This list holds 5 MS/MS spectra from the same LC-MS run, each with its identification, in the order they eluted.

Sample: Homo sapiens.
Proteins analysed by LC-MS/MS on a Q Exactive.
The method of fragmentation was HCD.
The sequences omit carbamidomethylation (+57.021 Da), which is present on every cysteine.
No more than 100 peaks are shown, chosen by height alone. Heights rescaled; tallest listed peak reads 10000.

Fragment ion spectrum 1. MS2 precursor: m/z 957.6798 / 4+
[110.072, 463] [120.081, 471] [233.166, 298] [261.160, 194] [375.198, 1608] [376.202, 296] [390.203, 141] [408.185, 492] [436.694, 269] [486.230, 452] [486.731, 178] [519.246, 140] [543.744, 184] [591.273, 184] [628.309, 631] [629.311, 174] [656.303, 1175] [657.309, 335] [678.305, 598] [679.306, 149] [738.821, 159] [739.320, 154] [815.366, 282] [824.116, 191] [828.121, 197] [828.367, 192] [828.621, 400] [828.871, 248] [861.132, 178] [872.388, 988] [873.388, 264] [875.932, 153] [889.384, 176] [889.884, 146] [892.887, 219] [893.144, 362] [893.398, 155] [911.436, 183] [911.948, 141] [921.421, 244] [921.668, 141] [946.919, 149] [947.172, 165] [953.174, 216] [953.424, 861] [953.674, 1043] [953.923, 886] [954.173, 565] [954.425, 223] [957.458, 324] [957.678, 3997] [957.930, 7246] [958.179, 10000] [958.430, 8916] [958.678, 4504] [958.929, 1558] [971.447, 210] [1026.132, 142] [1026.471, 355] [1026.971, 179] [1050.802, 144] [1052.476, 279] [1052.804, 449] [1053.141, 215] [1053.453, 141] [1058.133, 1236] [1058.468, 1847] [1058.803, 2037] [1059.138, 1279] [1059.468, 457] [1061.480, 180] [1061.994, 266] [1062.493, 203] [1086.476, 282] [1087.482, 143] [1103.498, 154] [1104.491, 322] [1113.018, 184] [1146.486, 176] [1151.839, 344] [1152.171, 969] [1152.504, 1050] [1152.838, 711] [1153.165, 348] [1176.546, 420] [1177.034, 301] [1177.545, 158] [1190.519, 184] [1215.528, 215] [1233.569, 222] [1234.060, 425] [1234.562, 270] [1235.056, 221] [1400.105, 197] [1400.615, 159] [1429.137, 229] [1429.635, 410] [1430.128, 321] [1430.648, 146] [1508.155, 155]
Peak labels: {"375.198": "y3", "591.273": "y5", "678.305": "y6", "815.366": "y7", "408.185": "y7(2+)", "872.388": "y8", "436.694": "y8(2+)", "971.447": "y9", "486.230": "y9(2+)", "1086.476": "y10", "543.744": "y10(2+)", "1215.528": "y11", "738.821": "y13(2+)", "889.384": "y16(2+)", "1058.133": "y30(3+)", "261.160": "b2", "390.203": "b3", "519.246": "b4", "656.303": "b5", "875.932": "b15(2+)", "911.436": "b16(2+)", "1061.480": "b20(2+)", "1176.546": "b22(2+)", "1233.569": "b23(2+)", "1429.137": "b26(2+)", "1050.802": "b29(3+)", "1151.839": "b32(3+)", "1052.476": "b20-H2O(2+)", "1103.498": "b21-NH3(2+)", "233.166": "a2", "628.309": "a5", "953.174": "parent-H2O(4+)", "953.424": "parent-NH3(4+)", "957.678": "parent(4+)", "110.072": "imm. H", "120.081": "imm. F", "376.202": "y3 13C", "486.731": "y9(2+) 13C", "629.311": "a5 13C", "657.309": "b5 13C", "679.306": "y6 13C", "739.320": "y13(2+) 13C", "873.388": "y8 13C", "889.884": "y16(2+) 13C", "953.674": "parent-NH3(4+) 13C", "953.923": "parent-NH3(4+) 13C2", "954.173": "parent-NH3(4+) 13C3", "957.930": "parent(4+) 13C", "958.179": "parent(4+) 13C2", "958.430": "parent(4+) 13C3", "1058.468": "y30(3+) 13C", "1058.803": "y30(3+) 13C2", "1059.138": "y30(3+) 13C3", "1087.482": "y10 13C", "1152.171": "b32(3+) 13C", "1152.504": "b32(3+) 13C2", "1152.838": "b32(3+) 13C3", "1429.635": "b26(2+) 13C", "1430.128": "b26(2+) 13C2"}
Rank 1: FLEEHPGGEEVLREQAGGDATENFEDVGHSTDARE, very strong, 99%
PTMs: none
Monoisotopic mass: 3826.6943 Da
Matched intensity: 79%
Source protein: Cytochrome b5 (CYB5A, P00167)

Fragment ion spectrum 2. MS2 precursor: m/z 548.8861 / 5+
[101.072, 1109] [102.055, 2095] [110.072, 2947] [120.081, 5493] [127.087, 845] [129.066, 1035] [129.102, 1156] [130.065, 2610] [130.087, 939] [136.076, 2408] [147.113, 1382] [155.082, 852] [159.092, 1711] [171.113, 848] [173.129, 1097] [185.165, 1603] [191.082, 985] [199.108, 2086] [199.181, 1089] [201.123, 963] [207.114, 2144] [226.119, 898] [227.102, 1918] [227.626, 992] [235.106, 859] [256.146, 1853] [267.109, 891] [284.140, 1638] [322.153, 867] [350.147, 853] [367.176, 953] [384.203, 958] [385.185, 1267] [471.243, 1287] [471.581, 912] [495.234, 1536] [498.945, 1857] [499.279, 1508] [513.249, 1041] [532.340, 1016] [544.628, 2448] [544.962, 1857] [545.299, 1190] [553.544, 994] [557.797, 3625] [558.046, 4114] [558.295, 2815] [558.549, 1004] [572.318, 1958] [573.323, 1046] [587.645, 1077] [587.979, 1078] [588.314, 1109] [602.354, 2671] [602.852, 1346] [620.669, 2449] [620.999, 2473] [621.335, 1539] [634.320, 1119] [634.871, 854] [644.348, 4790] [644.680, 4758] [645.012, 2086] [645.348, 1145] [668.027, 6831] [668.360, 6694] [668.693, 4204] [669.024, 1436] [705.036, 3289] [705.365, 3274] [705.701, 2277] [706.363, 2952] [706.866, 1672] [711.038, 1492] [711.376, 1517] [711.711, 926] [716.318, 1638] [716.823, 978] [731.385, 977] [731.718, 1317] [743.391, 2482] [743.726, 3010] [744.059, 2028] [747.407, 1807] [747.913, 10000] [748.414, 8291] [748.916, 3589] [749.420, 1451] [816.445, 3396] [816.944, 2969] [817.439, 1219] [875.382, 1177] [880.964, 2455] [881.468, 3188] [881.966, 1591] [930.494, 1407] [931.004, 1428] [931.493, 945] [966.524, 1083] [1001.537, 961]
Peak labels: {"634.871": "y10(2+)", "747.913": "y12(2+)", "498.945": "y12(3+)", "816.445": "y13(2+)", "544.628": "y13(3+)", "880.964": "y14(2+)", "587.645": "y14(3+)", "930.494": "y15(2+)", "620.669": "y15(3+)", "644.348": "y16(3+)", "1001.537": "y17(2+)", "668.027": "y17(3+)", "711.038": "y18(3+)", "743.391": "y19(3+)", "129.066": "b2", "226.119": "b3", "513.249": "b5", "495.234": "b5-H2O", "101.072": "a2", "127.087": "GP-CO internal", "155.082": "GP internal", "171.113": "AV internal", "199.108": "TP internal", "227.102": "PE internal", "256.146": "PW-CO internal", "267.109": "EH internal", "284.140": "PW internal", "367.176": "PWT-H2O internal", "385.185": "PWT internal", "102.055": "imm. E", "110.072": "imm. H", "120.081": "imm. F", "159.092": "imm. W", "499.279": "y12(3+) 13C", "544.962": "y13(3+) 13C", "545.299": "y13(3+) 13C2", "587.979": "y14(3+) 13C", "588.314": "y14(3+) 13C2", "620.999": "y15(3+) 13C", "621.335": "y15(3+) 13C2", "644.680": "y16(3+) 13C", "645.012": "y16(3+) 13C2", "645.348": "y16(3+) 13C3", "668.360": "y17(3+) 13C", "668.693": "y17(3+) 13C2", "669.024": "y17(3+) 13C3", "711.376": "y18(3+) 13C", "711.711": "y18(3+) 13C2", "743.726": "y19(3+) 13C", "744.059": "y19(3+) 13C2", "748.414": "y12(2+) 13C", "748.916": "y12(2+) 13C2", "749.420": "y12(2+) 13C3", "816.944": "y13(2+) 13C", "817.439": "y13(2+) 13C2", "881.468": "y14(2+) 13C", "881.966": "y14(2+) 13C2", "931.004": "y15(2+) 13C"}
Rank 1: AGPWTPEAAVEHPEAVRQLHREFL, very strong, 99%
PTMs: none
Monoisotopic mass: 2739.3881 Da
Matched intensity: 67%
Source protein: Betaine--homocysteine S-methyltransferase 1 (BHMT, Q93088)

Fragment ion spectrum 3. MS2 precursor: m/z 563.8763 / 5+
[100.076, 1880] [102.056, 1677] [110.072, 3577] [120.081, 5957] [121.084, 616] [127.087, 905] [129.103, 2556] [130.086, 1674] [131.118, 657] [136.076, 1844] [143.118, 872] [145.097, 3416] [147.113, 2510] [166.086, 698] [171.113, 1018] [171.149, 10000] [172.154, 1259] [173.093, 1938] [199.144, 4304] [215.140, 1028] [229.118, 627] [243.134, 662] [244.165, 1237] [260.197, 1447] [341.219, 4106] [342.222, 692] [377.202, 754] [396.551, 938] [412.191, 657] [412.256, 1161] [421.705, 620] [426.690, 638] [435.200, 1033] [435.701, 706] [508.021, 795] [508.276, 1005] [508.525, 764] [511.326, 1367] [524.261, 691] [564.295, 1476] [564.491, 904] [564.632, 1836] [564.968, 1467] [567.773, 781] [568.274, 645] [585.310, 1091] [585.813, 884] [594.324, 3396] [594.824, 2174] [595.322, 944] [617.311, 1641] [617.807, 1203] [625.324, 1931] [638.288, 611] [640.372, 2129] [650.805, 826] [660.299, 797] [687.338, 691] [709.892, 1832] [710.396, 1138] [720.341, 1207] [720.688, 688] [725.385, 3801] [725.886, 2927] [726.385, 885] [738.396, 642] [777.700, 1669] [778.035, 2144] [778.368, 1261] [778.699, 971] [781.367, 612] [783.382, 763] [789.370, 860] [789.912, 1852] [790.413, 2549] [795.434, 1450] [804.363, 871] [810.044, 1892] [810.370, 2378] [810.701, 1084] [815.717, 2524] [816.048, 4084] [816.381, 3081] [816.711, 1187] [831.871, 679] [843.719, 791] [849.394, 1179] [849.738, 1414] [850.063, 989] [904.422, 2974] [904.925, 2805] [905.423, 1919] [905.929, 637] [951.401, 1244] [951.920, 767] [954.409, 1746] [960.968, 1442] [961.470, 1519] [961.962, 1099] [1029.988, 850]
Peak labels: {"147.113": "y1", "260.197": "y2", "594.324": "y9(2+)", "396.551": "y9(3+)", "904.422": "y15(2+)", "960.968": "y16(2+)", "720.341": "y18(3+)", "777.700": "y20(3+)", "815.717": "y21(3+)", "849.394": "y22(3+)", "199.144": "b2", "129.103": "y1-H2O", "130.086": "y1-NH3", "585.310": "y9-H2O(2+)", "524.261": "b11-H2O(2+)", "171.149": "a2", "102.056": "imm. E", "110.072": "imm. H", "120.081": "imm. F", "121.084": "imm. F 13C", "172.154": "a2 13C", "585.813": "y9-H2O(2+) 13C", "594.824": "y9(2+) 13C", "595.322": "y9(2+) 13C2", "778.035": "y20(3+) 13C", "778.368": "y20(3+) 13C2", "778.699": "y20(3+) 13C3", "816.048": "y21(3+) 13C", "816.381": "y21(3+) 13C2", "816.711": "y21(3+) 13C3", "904.925": "y15(2+) 13C", "905.423": "y15(2+) 13C2", "905.929": "y15(2+) 13C3", "961.470": "y16(2+) 13C"}
Rank 1: VVATNGDTHLGGEDFDQRVMEHFIK, very strong, 99%
PTMs: none
Monoisotopic mass: 2814.3395 Da
Matched intensity: 48%
Source protein: Endoplasmic reticulum chaperone BiP (HSPA5, P11021)

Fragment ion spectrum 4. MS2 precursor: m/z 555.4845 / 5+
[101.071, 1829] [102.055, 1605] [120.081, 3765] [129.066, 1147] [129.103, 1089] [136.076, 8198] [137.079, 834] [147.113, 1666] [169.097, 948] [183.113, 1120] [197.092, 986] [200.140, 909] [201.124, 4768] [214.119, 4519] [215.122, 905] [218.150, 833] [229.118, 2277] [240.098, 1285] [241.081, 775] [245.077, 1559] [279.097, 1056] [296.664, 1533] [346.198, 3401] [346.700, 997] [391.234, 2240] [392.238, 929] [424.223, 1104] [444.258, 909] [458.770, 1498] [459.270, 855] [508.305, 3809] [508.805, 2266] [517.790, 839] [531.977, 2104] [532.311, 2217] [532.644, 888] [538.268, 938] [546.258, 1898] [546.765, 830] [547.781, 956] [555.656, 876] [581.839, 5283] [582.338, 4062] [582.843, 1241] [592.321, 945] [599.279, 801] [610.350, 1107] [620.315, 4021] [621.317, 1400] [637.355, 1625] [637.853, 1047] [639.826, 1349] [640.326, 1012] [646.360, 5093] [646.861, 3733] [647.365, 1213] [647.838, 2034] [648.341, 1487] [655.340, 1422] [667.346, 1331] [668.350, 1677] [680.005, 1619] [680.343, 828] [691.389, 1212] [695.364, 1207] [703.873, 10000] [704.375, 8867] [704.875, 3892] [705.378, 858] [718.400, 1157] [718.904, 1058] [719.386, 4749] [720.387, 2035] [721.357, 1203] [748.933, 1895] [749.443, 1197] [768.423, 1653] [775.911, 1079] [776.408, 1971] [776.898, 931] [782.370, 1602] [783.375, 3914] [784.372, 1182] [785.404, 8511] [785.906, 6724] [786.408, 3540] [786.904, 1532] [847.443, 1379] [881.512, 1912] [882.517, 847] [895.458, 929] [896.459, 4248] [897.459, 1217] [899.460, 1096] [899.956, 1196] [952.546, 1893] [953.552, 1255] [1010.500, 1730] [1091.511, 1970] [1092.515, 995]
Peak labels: {"147.113": "y1", "218.150": "y2", "458.770": "y8(2+)", "508.305": "y9(2+)", "581.839": "y10(2+)", "646.360": "y11(2+)", "703.873": "y12(2+)", "785.404": "y13(2+)", "899.460": "y15(2+)", "129.066": "b2", "620.315": "b6", "719.386": "b7", "847.443": "b8", "424.223": "b8(2+)", "1091.511": "b10", "546.258": "b10(2+)", "129.103": "y1-H2O", "200.140": "y2-H2O", "201.124": "y2-NH3", "637.355": "y11-H2O(2+)", "695.364": "y12-NH3(2+)", "776.898": "y13-NH3(2+)", "101.071": "a2", "592.321": "a6", "691.389": "a7", "229.118": "DI internal", "245.077": "ED internal", "279.097": "YD internal", "102.055": "imm. E", "120.081": "imm. F", "136.076": "imm. Y", "137.079": "imm. Y 13C", "459.270": "y8(2+) 13C", "508.805": "y9(2+) 13C", "546.765": "b10(2+) 13C", "582.338": "y10(2+) 13C", "582.843": "y10(2+) 13C2", "621.317": "b6 13C", "637.853": "y11-H2O(2+) 13C", "646.861": "y11(2+) 13C", "647.365": "y11(2+) 13C2", "704.375": "y12(2+) 13C", "704.875": "y12(2+) 13C2", "705.378": "y12(2+) 13C3", "720.387": "b7 13C", "785.906": "y13(2+) 13C", "786.408": "y13(2+) 13C2", "786.904": "y13(2+) 13C3", "899.956": "y15(2+) 13C", "1092.515": "b10 13C"}
Rank 1: AGSRTFVQEDIYDEFVERSVARAK, very strong, 99%
PTMs: none
Monoisotopic mass: 2772.3831 Da
Matched intensity: 64%
Source protein: Aldehyde dehydrogenase, mitochondrial (ALDH2, P05091)

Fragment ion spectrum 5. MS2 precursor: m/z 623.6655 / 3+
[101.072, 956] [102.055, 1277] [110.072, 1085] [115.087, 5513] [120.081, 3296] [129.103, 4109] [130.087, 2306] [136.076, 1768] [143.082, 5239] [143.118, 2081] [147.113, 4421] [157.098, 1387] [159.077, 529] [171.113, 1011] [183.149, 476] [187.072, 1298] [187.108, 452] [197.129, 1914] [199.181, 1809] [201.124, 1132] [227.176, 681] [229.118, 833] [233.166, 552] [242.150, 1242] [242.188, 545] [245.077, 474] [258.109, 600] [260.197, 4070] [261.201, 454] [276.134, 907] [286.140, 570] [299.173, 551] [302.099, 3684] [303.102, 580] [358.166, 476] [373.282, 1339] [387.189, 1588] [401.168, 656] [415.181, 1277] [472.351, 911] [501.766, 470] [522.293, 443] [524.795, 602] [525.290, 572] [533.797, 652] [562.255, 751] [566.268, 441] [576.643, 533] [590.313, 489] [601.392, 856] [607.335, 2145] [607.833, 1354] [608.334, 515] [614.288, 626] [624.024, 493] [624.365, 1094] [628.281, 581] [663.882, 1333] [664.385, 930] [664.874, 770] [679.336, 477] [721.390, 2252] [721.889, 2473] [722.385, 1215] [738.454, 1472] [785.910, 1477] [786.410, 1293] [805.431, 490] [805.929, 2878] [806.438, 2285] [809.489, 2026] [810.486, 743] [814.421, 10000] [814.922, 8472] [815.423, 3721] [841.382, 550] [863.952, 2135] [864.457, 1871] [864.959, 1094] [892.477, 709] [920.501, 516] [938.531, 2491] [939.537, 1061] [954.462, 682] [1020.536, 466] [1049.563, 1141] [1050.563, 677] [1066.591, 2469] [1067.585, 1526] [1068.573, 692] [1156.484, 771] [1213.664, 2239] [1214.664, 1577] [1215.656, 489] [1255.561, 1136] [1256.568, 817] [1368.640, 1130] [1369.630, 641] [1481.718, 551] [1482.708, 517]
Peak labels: {"147.113": "y1", "260.197": "y2", "373.282": "y3", "472.351": "y4", "601.392": "y5", "738.454": "y6", "809.489": "y7", "938.531": "y8", "1066.591": "y9", "533.797": "y9(2+)", "1213.664": "y10", "607.335": "y10(2+)", "663.882": "y11(2+)", "721.390": "y12(2+)", "785.910": "y13(2+)", "814.421": "y14(2+)", "863.952": "y15(2+)", "143.082": "b2", "242.150": "b3", "299.173": "b4", "129.103": "y1-H2O", "130.087": "y1-NH3", "242.188": "y2-H2O", "1049.563": "y9-NH3", "524.795": "y9-H2O(2+)", "115.087": "a2", "143.118": "AV-CO internal", "157.098": "VG internal", "159.077": "GE-CO internal", "171.113": "AV internal", "187.072": "GE internal", "199.181": "IL-CO internal", "201.124": "DL-CO internal", "227.176": "IL internal", "229.118": "DL internal", "245.077": "ED internal", "258.109": "QE internal", "276.134": "FQ internal", "286.140": "VGE internal", "302.099": "GED internal", "401.168": "VGED internal", "415.181": "GEDL internal", "101.072": "imm. Q", "102.055": "imm. E", "110.072": "imm. H", "120.081": "imm. F", "261.201": "y2 13C", "303.102": "GED internal 13C", "607.833": "y10(2+) 13C", "608.334": "y10(2+) 13C2", "664.385": "y11(2+) 13C", "721.889": "y12(2+) 13C", "722.385": "y12(2+) 13C2", "786.410": "y13(2+) 13C", "810.486": "y7 13C", "814.922": "y14(2+) 13C", "815.423": "y14(2+) 13C2", "864.457": "y15(2+) 13C", "864.959": "y15(2+) 13C2", "939.537": "y8 13C", "1050.563": "y9-NH3 13C", "1067.585": "y9 13C", "1214.664": "y10 13C"}
Rank 1: AAVGEDLFQEAHEVILK, very strong, 99%
PTMs: none
Monoisotopic mass: 1867.9680 Da
Matched intensity: 80%
Source protein: Glutathione S-transferase theta-1 (GSTT1, P30711)